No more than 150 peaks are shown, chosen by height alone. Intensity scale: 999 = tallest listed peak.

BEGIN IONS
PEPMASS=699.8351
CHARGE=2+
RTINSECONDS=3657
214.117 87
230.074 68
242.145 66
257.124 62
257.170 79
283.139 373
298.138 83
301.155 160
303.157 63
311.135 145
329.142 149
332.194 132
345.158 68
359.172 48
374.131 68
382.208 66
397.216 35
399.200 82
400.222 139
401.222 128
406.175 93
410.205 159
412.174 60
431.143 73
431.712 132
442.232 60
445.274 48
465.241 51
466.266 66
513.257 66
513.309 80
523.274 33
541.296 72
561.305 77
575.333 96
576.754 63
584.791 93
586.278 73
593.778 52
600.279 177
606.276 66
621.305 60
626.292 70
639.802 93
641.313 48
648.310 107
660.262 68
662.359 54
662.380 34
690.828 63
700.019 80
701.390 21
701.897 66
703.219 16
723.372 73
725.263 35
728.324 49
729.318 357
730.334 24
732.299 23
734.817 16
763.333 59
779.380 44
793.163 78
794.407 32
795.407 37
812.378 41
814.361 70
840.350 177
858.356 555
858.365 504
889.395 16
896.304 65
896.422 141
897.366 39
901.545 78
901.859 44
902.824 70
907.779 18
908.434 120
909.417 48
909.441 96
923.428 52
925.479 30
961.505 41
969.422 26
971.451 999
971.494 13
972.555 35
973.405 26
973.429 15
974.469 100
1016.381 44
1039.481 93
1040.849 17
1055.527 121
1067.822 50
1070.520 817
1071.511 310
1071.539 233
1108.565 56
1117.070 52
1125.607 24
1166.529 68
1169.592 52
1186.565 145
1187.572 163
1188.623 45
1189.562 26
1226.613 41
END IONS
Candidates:
1) GDGVVLEQ[Deamidated]DFYR, probability 0.99
Modifications: deamidation on Q8
Bonds covered: 7 of 11
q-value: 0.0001
Protein: Starch-binding associating with outer membrane (SAMN05444388_101373, A0A1M5GES7)
Position in protein: 32-43
Measured neutral mass: 1397.656 Da
Residues the ladder does not order: G1-D2, D9-R12
Assigned peaks: y7 971.45 | y8 1070.52 | y6 858.37 | y5 729.32 | y4 600.28 | y6-H2O 840.35 | b5-H2O 410.21 | b4 329.14 | b4-H2O 311.14 | b6 541.30 | b3 230.07 | precursor-H2O++ 690.83 | y9 1169.59 | y10 1226.61 | b9-NH3 897.37

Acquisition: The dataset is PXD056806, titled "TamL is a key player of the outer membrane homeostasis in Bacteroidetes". Organism: Flavobacterium johnsoniae. Proteolytic enzyme: trypsin. The spectra were recorded on timsTOF Pro.